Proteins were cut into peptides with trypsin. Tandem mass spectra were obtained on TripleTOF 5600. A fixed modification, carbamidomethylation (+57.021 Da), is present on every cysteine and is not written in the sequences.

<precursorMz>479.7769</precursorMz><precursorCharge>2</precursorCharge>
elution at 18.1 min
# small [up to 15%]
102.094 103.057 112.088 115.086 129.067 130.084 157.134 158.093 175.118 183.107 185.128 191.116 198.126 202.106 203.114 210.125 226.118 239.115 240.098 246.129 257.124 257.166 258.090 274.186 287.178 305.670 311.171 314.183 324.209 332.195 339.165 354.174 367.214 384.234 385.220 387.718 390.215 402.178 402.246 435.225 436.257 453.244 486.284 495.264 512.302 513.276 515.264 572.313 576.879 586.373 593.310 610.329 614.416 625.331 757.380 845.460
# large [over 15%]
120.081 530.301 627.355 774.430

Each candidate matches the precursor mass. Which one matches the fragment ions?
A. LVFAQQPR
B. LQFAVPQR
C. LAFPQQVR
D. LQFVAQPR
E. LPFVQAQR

Best fit: C

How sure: near certain, 99%
Fragment matches: 112.09 = Imm-R-NH3 | 120.08 = Imm-F | 157.13 = a2 | 158.09 = y1-NH3 | 175.12 = y1 | 185.13 = b2 | 226.12 = int. PQ | 257.12 = int. QQ | 274.19 = y2 | 305.67 = y5-NH3++ | 314.18 = y5++ | 332.20 = b3 | 354.17 = int. PQQ | 384.23 = y3-H2O | 385.22 = y3-NH3 | 387.72 = y6++ | 402.25 = y3 | 453.24 = int. PQQV | 513.28 = y4-NH3 | 530.30 = y4 | 610.33 = y5-NH3 | 627.36 = y5 | 774.43 = y6 | 845.46 = y7